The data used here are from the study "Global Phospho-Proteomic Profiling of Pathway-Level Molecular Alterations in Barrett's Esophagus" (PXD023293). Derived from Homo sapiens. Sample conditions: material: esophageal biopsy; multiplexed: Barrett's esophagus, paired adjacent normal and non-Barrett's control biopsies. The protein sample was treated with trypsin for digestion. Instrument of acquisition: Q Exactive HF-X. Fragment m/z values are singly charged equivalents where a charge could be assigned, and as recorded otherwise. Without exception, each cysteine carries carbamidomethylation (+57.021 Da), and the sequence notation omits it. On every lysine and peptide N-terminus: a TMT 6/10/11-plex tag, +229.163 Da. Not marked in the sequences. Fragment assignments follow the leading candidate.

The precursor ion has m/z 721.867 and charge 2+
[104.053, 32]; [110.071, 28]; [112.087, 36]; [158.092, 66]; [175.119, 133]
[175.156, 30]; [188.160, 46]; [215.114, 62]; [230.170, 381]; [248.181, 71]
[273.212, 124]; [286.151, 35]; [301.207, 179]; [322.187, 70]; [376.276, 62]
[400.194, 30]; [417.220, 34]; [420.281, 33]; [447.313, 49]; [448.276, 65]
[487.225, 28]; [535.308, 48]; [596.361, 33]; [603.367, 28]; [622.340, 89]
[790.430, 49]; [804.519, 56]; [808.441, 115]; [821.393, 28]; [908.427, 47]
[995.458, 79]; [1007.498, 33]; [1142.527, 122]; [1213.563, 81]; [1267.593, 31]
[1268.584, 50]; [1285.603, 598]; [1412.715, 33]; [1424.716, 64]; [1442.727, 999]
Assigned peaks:
m/z 175.119: y1 +R
m/z 417.220: y5
m/z 821.393: y9
m/z 908.427: y10 +S
m/z 995.458: y11 +S
m/z 1142.527: y12 +F
m/z 301.207: b1 +A
m/z 448.276: b2 +F
m/z 535.308: b3 +S
m/z 622.340: b4 +S
m/z 808.441: b6 +VS
m/z 158.092: y1-17
m/z 215.114: y2-17
m/z 286.151: y3-17
m/z 400.194: y5-17
m/z 487.225: y6-17
m/z 790.430: b6-18
m/z 273.212: a1
m/z 420.281: a2
m/z 1442.727: precursor
m/z 104.053: imm(M)
m/z 112.087: imm(R-17)
m/z 230.170: cleaved tag
Sequence: AFSSVSMSGGAGR
Assignment confidence: high
Modified residues: only the fixed ones; Calculated monoisotopic mass: 1441.7187 Da; Bonds covered: 7 of 12; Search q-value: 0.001; Protein: Keratin, type II cytoskeletal 4 (KRT4, P19013); Protein positions: 29-41; Measured neutral mass: 1441.719 Da; Order not fixed by the main ion series: V5-S6, M7-S8, G9-G12